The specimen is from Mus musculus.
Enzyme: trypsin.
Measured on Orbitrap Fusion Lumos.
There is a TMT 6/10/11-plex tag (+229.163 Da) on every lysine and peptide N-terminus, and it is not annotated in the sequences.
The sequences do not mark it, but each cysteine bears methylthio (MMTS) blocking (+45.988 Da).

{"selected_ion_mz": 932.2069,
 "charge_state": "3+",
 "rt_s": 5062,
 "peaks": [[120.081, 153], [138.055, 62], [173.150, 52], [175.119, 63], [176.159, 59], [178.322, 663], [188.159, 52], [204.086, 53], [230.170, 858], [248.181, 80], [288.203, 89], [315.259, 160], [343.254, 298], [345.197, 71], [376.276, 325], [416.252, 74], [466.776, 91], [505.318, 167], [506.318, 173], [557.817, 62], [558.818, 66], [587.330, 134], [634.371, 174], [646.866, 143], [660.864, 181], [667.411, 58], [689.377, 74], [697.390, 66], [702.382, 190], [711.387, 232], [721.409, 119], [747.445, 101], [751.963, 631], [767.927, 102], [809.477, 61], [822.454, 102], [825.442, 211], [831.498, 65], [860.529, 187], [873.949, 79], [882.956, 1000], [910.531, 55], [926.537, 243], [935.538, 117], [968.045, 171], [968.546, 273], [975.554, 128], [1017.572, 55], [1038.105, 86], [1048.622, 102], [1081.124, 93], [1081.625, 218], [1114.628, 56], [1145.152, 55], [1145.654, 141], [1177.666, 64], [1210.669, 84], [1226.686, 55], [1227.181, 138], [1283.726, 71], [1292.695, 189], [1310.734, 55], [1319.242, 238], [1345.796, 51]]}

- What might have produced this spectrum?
  LYQSTLLQ[+0.9840]DGLKDLLEEK
Est. probability: 99%

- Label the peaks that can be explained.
  tag ion (230.17); a1 (315.26); b1 (343.25); y1 (376.28); y2 (505.32); b2 (506.32); b3 (634.37); b4 (721.41); y4 (747.45); y9++ (751.96); y10++ (809.48); b5 (822.45); y5 (860.53); b12++ (910.53); precursor-NH3+++ (926.54); b6 (935.54); b13++ (968.05); b13++ M+1 (968.55); y6 (975.55); b7 (1048.62); b15++ (1081.12); b15++ M+1 (1081.63); y16++ (1145.15); b16++ (1145.65); b8 (1177.67); y17++ (1226.69); y17++ M+1 (1227.18); b9 (1292.70)

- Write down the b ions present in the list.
  b1, b2, b3, b4, b5, b6, b7, b8, b9, b12, b13, b15 and b16.

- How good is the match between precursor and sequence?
  Calculated m/z 932.2067 implies an error of +0.2 ppm.

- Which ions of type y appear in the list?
  y1, y2, y4, y5, y6, y9, y10, y16 and y17.